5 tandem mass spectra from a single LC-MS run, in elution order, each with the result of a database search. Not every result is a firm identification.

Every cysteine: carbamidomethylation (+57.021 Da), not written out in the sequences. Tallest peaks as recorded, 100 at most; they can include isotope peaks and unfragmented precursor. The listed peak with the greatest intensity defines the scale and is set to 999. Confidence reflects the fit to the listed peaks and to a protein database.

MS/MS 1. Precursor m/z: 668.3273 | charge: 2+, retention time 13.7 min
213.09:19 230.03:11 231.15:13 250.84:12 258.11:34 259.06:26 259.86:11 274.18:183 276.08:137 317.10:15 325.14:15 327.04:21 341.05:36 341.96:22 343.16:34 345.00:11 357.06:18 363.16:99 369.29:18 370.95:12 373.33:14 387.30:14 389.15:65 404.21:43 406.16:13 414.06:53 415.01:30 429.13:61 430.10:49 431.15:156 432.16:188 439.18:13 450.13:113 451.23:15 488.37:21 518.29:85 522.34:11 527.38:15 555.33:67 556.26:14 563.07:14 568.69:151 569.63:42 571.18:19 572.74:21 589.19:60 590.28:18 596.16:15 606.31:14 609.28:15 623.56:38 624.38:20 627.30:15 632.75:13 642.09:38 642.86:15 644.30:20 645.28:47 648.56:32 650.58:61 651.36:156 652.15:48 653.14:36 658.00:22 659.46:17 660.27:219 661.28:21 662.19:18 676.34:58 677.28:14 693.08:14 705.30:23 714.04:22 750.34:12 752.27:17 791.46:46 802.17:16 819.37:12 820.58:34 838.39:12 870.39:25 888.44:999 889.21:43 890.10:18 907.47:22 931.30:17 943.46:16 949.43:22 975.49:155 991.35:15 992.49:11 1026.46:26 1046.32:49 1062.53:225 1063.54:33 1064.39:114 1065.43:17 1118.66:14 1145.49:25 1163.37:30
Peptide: no confident match

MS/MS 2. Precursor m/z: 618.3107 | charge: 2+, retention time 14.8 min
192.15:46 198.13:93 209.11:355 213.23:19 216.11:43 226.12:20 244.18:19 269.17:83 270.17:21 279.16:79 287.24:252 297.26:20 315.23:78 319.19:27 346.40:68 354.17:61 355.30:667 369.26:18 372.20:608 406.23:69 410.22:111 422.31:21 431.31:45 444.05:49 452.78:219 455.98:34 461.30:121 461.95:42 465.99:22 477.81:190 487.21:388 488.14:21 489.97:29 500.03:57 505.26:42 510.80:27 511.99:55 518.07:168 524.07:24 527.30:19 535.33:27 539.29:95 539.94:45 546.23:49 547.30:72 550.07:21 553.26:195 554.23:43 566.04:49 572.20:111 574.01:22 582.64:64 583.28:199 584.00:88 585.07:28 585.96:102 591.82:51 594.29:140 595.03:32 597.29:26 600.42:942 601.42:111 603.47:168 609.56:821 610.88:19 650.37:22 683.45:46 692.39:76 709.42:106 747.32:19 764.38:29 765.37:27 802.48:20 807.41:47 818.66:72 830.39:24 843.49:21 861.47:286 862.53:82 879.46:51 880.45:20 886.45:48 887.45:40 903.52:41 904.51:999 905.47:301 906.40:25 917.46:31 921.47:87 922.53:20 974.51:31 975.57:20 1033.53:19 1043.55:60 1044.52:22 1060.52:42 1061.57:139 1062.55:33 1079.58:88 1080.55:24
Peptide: unknown

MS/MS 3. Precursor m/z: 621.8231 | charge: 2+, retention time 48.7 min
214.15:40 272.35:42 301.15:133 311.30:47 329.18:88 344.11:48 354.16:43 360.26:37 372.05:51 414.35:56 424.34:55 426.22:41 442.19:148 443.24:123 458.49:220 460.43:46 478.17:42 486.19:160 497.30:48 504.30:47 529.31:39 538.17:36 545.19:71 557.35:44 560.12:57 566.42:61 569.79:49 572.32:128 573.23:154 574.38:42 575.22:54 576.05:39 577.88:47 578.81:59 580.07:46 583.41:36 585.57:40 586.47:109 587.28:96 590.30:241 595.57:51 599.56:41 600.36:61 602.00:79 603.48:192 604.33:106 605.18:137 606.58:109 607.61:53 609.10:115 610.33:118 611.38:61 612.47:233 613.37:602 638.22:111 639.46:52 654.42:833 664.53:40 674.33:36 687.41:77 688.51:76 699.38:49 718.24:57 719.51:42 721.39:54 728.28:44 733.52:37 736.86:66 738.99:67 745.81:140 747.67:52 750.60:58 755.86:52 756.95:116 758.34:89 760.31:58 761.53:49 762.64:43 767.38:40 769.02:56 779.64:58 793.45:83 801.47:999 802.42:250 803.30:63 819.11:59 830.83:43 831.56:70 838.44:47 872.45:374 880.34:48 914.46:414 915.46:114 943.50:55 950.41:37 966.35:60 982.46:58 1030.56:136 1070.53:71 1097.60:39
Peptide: ATGVLYDYVNK, 0.85
Peaks accounted for: 360.26 y3, 638.22 y5, 801.47 y6, 914.46 y7, 1070.53 y9, 586.47 y10^2, 329.18 b4, 442.19 b5, 605.18 b6, 982.46 b9, 301.15 a4, 802.42 y6+i, 915.46 y7+i

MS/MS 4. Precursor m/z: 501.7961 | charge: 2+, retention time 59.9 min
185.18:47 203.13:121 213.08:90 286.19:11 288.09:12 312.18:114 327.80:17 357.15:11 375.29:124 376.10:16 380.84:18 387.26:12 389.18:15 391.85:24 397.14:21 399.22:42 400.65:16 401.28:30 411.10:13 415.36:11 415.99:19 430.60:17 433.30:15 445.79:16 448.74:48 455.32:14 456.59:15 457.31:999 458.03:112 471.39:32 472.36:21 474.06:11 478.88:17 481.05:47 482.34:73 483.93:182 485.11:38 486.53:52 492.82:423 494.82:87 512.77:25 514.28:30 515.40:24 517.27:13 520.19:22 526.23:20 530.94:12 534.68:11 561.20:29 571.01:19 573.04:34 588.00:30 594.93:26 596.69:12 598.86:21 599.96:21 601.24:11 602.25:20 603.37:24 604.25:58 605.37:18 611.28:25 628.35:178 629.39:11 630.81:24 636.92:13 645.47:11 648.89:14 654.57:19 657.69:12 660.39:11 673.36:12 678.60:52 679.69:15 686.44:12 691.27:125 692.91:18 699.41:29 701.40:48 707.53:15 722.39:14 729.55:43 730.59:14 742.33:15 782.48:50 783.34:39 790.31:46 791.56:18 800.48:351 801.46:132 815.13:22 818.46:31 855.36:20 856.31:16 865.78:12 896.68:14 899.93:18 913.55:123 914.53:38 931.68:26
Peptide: LVVSTQTALA, 0.95
Peaks accounted for: 203.13 y2, 375.29 y4, 604.25 y6, 691.27 y7, 790.31 y8, 213.08 b2, 312.18 b3, 399.22 b4, 628.35 b6, 729.55 b7, 800.48 b8, 913.55 b9, 482.34 b5-18, 611.28 b6-17, 782.48 b8-18, 492.82 prec-18^2, 376.10 y4+i, 605.37 y6+i, 629.39 b6+i, 730.59 b7+i, 801.46 b8+i, 914.53 b9+i

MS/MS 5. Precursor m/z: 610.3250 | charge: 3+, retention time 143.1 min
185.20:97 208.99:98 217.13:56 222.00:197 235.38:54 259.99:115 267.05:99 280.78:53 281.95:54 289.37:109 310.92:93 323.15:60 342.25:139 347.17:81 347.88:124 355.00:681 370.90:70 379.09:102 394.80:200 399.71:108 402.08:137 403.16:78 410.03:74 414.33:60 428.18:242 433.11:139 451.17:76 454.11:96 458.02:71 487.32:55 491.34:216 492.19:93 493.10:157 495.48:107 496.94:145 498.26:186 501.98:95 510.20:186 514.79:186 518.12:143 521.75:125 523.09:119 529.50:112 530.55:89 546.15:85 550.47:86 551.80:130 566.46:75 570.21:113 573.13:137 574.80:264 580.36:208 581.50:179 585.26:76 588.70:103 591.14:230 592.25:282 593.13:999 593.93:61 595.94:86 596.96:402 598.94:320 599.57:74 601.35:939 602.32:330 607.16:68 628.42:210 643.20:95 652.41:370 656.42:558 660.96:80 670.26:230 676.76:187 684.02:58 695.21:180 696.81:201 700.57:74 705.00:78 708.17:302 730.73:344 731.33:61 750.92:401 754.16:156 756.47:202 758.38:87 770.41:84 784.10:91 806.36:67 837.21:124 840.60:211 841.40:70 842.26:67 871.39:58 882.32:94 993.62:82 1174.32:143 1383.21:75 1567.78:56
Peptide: unknown

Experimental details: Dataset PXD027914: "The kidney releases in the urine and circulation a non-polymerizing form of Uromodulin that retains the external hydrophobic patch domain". Sample organism: Homo sapiens. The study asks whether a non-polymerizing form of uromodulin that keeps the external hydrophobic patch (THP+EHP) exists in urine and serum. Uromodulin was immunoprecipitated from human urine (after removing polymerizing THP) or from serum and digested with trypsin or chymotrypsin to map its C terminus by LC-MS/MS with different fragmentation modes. The sample: method: Orbitrap Fusion Lumos, trypsin digest, CID. Protease: trypsin. MS/MS fragmentation: CID. The fragment scans are low resolution (about ±0.5 m/z).